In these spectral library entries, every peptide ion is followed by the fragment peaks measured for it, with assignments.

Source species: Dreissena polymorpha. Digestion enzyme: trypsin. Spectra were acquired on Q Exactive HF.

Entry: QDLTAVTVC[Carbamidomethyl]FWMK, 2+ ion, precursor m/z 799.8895
[1242.609, 27] y10
[1141.555, 36] y9
[1098.540, 32]
[1070.517, 49] y8
[971.446, 78] y7
[870.400, 28] y6
[771.331, 51] y5
[694.315, 16]
[611.306, 38] y4
[610.317, 15] b6-H2O
[603.276, 35]
[511.254, 18] b5-H2O
[508.223, 16] internal TVC[Carbamidomethyl]F
[494.182, 20] internal C[Carbamidomethyl]FW
[464.233, 51] y3
[441.199, 41] b4-NH3
[423.187, 88]
[422.202, 22]
[391.193, 18]
[383.191, 16]
[361.153, 17] internal TVC[Carbamidomethyl]
[357.177, 48] b3
[340.149, 23] b3-NH3
[339.165, 23] b3-H2O
[308.106, 20] internal C[Carbamidomethyl]F
[294.146, 17]
[278.153, 31] y2
[244.093, 100] b2
[227.066, 30] b2-NH3
[226.082, 56] b2-H2O
[216.098, 26] a2
[215.139, 16] internal LT
[201.123, 27] internal VT
[198.088, 27]
[181.061, 23]
[175.119, 18]
[159.092, 30] imm. W
[147.113, 27] y1
[129.102, 23] y1-H2O
[120.081, 53] imm. F
Probability correct: 99%

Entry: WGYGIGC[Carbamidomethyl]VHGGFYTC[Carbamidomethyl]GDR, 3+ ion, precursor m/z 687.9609
[1268.551, 12] y11
[1169.478, 51] y10
[1034.428, 10]
[1033.410, 39]
[1032.421, 86] y9
[1007.471, 11]
[975.401, 23] y8
[938.904, 6]
[856.508, 18]
[828.861, 14] y15 2+ isotope
[828.353, 12] y15 2+
[780.408, 11]
[771.309, 12] y6
[750.365, 12]
[743.306, 12] y13 2+
[615.358, 10]
[614.364, 28]
[608.246, 14] y5
[585.242, 29] y10 2+
[515.296, 36]
[428.261, 12]
[362.149, 13]
[244.110, 21] b2
[227.082, 29]
[226.119, 15]
[221.092, 10] internal GY
[218.061, 9] internal GC[Carbamidomethyl]
[217.083, 11]
[212.103, 13]
[201.124, 17]
[199.088, 6]
[187.071, 6]
[183.113, 13]
[175.119, 42] y1
[173.128, 13]
[170.060, 48]
[159.091, 100] imm. W
[159.077, 10]
[147.113, 12]
[143.117, 10]
Probability correct: 99%

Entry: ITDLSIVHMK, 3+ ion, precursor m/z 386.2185
[827.473, 3] y7
[728.478, 5]
[714.396, 14] y6
[627.361, 5] y5
[602.389, 6]
[601.403, 8]
[568.290, 4]
[527.355, 5]
[514.281, 6] y4
[502.335, 6]
[437.254, 5] internal SIVH
[415.213, 11] y3
[414.272, 8]
[389.250, 4]
[350.218, 3] internal IVH
[278.153, 6] y2
[269.106, 7] internal HM
[245.133, 5]
[237.136, 6] internal VH
[218.149, 4]
[217.136, 9]
[217.082, 13] internal TD
[201.123, 21] internal LS
[189.087, 6] internal TD-CO
[187.144, 7] a2
[185.166, 3]
[175.119, 4]
[173.128, 4] internal LS-CO
[171.113, 7]
[171.077, 7]
[169.133, 10]
[147.112, 5] y1
[143.118, 15]
[142.123, 5]
[130.086, 3] y1-NH3
[129.103, 6] y1-H2O
[129.066, 3]
[110.072, 12] imm. H
[86.097, 100] imm. L/I
[84.081, 4] imm. K-NH3
Probability correct: 99%

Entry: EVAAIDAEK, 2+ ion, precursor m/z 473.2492
[717.380, 31] y7
[702.323, 8]
[646.339, 17] y6
[575.303, 25] y5
[561.318, 8]
[462.220, 24] y4
[448.231, 9]
[347.193, 17] y3
[329.145, 8]
[300.155, 11] b3
[282.145, 23] b3-H2O
[276.154, 7] y2
[275.207, 13]
[258.141, 8]
[230.077, 7]
[229.118, 9] b2
[214.341, 9]
[211.107, 7] b2-H2O
[201.123, 54] a2
[183.113, 39]
[175.118, 19]
[159.113, 8]
[159.092, 14]
[147.113, 30] y1
[136.076, 17]
[130.087, 14] y1-NH3
[130.065, 23]
[129.102, 100] y1-H2O
[115.086, 8]
[110.072, 7]
[102.055, 10] a1
[89.071, 9]
[88.040, 7] imm. D
[87.056, 17]
[86.097, 79] imm. L/I
[84.081, 62] imm. K-NH3
[84.045, 10] imm. E-H2O
[74.060, 9]
[72.081, 54] imm. V
[70.066, 11]
Probability correct: 99%

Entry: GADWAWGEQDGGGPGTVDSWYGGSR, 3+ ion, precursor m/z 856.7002
[1567.663, 8] y16
[1453.642, 8]
[1452.659, 17] y15
[1395.613, 9] y14
[1338.615, 9] y13
[1281.580, 33] y12
[1263.574, 10] y12-H2O
[1230.552, 8]
[1184.537, 24] y11
[1127.514, 18] y10
[1026.464, 50] y9
[927.397, 100] y8
[909.371, 10] y8-H2O
[812.369, 87] y7
[725.335, 31] y6
[708.312, 9] y6-NH3
[687.286, 16] b6
[642.275, 9]
[641.295, 11] y12 2+
[616.243, 10]
[539.258, 63] y5
[501.210, 33] b5
[484.187, 10]
[483.199, 10] b5-H2O
[473.216, 15] a5
[470.224, 9] internal PGTVD
[456.190, 10]
[430.171, 21] b4
[412.155, 9] b4-H2O
[402.179, 12] a4
[385.151, 9]
[376.194, 55] y4
[373.151, 14] internal ADW
[319.172, 10] y3
[315.132, 15] internal GEQ
[302.113, 12] internal DW
[274.119, 17] internal SW
[258.124, 16] internal WA
[244.091, 24] b3
[238.119, 13]
Probability correct: 99%